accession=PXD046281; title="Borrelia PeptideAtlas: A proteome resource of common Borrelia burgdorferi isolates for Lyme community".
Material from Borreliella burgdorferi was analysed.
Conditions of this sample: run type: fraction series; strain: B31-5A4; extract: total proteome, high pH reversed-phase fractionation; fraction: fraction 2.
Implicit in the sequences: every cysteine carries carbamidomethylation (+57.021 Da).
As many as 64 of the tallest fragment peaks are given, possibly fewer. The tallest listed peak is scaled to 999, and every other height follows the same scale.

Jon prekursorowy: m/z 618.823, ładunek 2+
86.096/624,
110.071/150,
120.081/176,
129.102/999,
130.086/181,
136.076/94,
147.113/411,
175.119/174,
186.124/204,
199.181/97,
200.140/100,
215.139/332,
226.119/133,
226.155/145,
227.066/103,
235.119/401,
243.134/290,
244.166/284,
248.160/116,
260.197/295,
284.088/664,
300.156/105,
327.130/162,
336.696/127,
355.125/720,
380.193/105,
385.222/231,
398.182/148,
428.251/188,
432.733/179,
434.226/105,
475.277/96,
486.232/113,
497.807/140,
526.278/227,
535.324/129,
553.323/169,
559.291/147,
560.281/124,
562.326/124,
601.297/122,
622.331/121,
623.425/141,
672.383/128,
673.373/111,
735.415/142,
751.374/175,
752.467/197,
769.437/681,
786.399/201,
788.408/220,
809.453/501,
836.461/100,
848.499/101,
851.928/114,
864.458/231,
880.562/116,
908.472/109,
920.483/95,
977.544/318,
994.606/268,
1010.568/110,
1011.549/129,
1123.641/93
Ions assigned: 147.113: y1 +K; 244.166: y2 +P; 535.324: y4 +YK; 672.383: y5 +H; 336.696: y5²⁺; 769.437: y6 +P; 385.222: y6²⁺; 227.066: b2 +[Glu->pyro-Glu]-EN[Deamidated]; 284.088: b3 +G; 355.125: b4 +A; 129.102: y1-H2O; 130.086: y1-NH3; 226.155: y2-H2O; 327.130: a4; 398.182: int(PHY); 526.278: int(PHYK); 86.096: Imm-L/I; 110.071: Imm-H; 136.076: Imm-Y
Peptide: [Glu->pyro-Glu]-EN[Deamidated]GALPHYKPK (prob. 0.99)
Molecular formula: C57H85N15O16
Cleavages seen: 8 of 10
Neutral mass: 1235.631 Da